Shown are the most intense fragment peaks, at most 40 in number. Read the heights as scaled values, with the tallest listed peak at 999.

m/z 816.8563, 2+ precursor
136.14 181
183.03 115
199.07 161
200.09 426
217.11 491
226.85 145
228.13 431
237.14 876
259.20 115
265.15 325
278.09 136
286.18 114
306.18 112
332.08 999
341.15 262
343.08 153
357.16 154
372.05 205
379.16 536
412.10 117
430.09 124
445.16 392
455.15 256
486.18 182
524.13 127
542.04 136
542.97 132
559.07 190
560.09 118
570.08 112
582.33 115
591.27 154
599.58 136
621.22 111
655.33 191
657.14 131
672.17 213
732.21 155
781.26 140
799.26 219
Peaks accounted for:
430.09 → y3 +DS[Phospho]E
657.14 → y5 +NL
265.15 → b2 +TY
379.16 → b3 +N
621.22 → b5 +IE
217.11 → y2-H3PO4
332.08 → y3-H3PO4
412.10 → y3-H2O
445.16 → y4-H3PO4
672.17 → y6-H3PO4
732.21 → b6-H2O
237.14 → a2
136.14 → Y immonium
Matches: {"TYNIEEILNLDS[Phospho]E": 0.99}
Modifications: phosphorylation on S12
Molecular formula: C67H106N15O30P
Explained intensity: 50%

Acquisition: Sample species: Plasmodium berghei anka. Recorded for this sample: strain: ANKA. Low-resolution MS/MS; allow 0.5 m/z on fragment masses.